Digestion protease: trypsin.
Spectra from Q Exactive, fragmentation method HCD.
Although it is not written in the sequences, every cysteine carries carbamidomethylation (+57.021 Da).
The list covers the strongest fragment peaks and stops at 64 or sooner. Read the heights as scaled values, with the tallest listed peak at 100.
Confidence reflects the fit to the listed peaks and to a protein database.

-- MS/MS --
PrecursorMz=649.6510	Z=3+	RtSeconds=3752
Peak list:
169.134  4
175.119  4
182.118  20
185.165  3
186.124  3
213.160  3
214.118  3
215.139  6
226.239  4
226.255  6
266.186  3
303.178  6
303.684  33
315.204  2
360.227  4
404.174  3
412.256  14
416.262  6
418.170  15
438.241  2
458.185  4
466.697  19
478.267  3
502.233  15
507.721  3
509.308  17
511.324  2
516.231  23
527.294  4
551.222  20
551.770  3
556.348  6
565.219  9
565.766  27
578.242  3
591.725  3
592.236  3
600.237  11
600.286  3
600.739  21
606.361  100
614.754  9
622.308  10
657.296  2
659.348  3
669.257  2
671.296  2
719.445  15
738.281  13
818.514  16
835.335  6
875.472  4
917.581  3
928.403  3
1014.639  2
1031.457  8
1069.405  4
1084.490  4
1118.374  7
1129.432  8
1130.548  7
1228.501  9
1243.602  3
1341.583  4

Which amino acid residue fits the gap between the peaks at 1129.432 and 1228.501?
The distance between the peaks is 99.069, which fits the residue mass of valine (V), 99.068.

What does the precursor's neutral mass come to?
Neutral mass: 1945.931 Da; formula: (m/z − 1.00728) × 3.

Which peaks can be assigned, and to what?
m/z 315.204: y3 +PAK
m/z 412.256: y4 +P
m/z 509.308: y5 +P
m/z 606.361: y6 +P
m/z 303.684: y6^2
m/z 719.445: y7 +I
m/z 360.227: y7^2
m/z 818.514: y8 +V
m/z 917.581: y9 +V
m/z 1014.639: y10 +P
m/z 556.348: y11^2 +P
m/z 669.257: b7
m/z 1129.432: b11
m/z 565.219: b11^2
m/z 1228.501: b12 +V
m/z 614.754: b12^2
m/z 1341.583: b13 +I
m/z 671.296: b13^2
m/z 738.281: b8-H3PO4
m/z 835.335: b9-H3PO4
m/z 418.170: b9-H3PO4^2
m/z 466.697: b10-H3PO4^2
m/z 1031.457: b11-H3PO4
m/z 516.231: b11-H3PO4^2
m/z 565.766: b12-H3PO4^2
m/z 1243.602: b13-H3PO4
m/z 622.308: b13-H3PO4^2
m/z 185.165: internal-VI-CO
m/z 213.160: internal-VI

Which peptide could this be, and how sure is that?
GGDSHSQS(+79.97)PPVVIPPPPAK
Assignment confidence: 0.98
Other candidates: -

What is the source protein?
TOM1-like protein 5 (TOL5, Q9FFQ0), residues 384 to 402.